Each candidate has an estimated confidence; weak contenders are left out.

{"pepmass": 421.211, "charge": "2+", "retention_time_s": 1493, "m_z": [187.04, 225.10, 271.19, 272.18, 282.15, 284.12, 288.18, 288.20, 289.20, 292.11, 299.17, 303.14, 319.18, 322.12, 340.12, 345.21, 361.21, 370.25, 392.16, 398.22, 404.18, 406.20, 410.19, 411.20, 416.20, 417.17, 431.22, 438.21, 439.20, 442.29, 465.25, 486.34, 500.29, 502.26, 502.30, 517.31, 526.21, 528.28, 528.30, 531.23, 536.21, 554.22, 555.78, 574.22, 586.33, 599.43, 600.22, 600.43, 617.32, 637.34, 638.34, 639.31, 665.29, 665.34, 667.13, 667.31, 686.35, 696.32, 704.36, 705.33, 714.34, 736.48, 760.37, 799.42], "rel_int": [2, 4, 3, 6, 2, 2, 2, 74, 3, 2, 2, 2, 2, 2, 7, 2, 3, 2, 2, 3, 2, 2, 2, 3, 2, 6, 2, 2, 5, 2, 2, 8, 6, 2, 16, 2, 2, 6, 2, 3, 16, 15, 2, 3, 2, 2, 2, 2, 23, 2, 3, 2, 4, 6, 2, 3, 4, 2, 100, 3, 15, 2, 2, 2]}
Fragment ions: 704.36: y6 | 288.20: y2 | 617.32: y5 | 502.30: y4 | 536.21: b5-H2O | 554.22: b5 | 340.12: b3 | 439.20: b4 | 686.35: y6-H2O | 225.10: b2 | 667.31: b6 | 411.20: a4 | 639.31: a6 | 322.12: b3-H2O
Candidate: HSDVDIR - almost certain, 99%
Mods: none
Elemental formula: C34H56N12O13
Monoisotopic mass: 840.4090 Da
Share of listed intensity explained: 66%
Bonds covered: 6 of 6
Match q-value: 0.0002
Precursor neutral mass: 840.407 Da
Specificity: one end was not made by the enzyme
Order taken from the database: none

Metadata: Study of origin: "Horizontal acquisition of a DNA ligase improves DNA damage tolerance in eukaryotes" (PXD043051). Sample organism: Adineta vaga. Conditions of this sample: material: whole animal soluble protein extract. Protease used: trypsin. Run on timsTOF Pro.